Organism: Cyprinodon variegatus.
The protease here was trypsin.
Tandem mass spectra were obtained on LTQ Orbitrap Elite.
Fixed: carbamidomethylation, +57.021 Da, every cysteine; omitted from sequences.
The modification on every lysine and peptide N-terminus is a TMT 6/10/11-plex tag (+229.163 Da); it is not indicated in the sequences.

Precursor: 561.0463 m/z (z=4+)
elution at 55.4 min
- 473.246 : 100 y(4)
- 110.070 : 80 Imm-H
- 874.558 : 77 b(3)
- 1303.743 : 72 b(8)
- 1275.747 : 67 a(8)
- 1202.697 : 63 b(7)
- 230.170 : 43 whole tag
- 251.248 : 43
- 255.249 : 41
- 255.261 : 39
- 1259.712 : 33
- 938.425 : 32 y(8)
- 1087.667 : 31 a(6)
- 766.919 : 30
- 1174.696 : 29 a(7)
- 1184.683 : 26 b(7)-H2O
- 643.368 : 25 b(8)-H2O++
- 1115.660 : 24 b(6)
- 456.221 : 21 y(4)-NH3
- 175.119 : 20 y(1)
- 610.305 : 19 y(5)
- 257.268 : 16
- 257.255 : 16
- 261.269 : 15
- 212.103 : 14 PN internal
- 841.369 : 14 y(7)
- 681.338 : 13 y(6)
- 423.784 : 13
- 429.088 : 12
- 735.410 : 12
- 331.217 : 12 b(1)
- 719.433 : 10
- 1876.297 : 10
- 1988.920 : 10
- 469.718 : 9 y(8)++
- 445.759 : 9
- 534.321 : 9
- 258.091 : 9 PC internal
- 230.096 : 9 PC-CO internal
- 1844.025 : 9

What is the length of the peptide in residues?
The peptide is 16 residues long.

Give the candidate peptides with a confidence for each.
- TWKPGSSTPCAHPNSR (prob. 99%)